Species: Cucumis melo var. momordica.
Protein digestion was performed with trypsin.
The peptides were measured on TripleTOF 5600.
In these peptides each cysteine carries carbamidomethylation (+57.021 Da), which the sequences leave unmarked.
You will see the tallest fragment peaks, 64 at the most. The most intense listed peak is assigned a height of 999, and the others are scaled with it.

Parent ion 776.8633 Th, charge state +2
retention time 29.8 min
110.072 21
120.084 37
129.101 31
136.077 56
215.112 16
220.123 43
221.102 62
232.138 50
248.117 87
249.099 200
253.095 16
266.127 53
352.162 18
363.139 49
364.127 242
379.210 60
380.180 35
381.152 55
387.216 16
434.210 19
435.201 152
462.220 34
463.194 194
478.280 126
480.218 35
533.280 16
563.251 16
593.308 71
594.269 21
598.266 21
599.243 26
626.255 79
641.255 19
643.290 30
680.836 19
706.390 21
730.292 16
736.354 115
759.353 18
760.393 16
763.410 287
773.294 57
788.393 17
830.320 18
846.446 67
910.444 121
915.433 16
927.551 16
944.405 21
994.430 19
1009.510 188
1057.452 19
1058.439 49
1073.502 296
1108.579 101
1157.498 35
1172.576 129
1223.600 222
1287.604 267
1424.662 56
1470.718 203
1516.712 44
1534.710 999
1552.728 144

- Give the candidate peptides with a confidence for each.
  {"QHDVYM[+15.9949]GIDVFGR": "high, 99%"}

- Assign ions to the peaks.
  imm. H 110.072; imm. Y 136.077; y2-17 215.112; y2 232.138; b2-18 248.117; b2-17 249.099; HD internal 253.095; b2 266.127; HDV internal 352.162; b3-18 363.139; b3-17 364.127; y3 379.210; b3 381.152; b4-17 463.194; y4 478.280; b4 480.218; y5 593.308; b5-17 626.255; b5 643.290; y6 706.390; y7 763.410; b6-17 773.294; b7-17 830.320; y8-64 846.446; y8 910.444; y9-64 1009.510; b9-18 1057.452; b9-17 1058.439; y9 1073.502; y10-64 1108.579; b10-17 1157.498; y10 1172.576; y11-64 1223.600; y11 1287.604; y12 1424.662; precursor 1552.728